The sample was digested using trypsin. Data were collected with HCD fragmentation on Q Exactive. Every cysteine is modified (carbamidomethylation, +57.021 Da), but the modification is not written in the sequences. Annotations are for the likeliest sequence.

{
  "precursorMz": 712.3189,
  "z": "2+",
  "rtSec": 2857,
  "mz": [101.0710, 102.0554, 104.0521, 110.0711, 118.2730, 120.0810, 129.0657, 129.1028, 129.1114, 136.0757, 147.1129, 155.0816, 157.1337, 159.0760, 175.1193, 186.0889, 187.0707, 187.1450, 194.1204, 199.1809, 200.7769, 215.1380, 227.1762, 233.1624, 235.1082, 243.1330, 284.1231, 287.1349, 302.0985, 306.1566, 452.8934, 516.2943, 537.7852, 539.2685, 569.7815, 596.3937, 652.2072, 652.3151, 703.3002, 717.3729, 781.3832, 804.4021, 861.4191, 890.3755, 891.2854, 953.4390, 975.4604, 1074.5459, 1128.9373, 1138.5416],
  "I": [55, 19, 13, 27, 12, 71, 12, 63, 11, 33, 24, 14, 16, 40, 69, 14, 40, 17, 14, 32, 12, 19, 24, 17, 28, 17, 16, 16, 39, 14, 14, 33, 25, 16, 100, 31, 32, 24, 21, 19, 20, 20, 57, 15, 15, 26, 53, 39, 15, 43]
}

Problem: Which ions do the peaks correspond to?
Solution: 175.1193 y1 | 306.1566 y2 | 516.2943 y4 | 717.3729 y6 | 804.4021 y7 | 861.4191 y8 | 975.4604 y9 | 187.0707 b2 | 302.0985 b3 | 159.0760 a2 | 703.3002 p-18^2 | 102.0554 Imm-E | 104.0521 Imm-M | 120.0810 Imm-F | 129.1114 Imm-R

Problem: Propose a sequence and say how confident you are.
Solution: GEDFNGSSNPLMR (confident, 99%)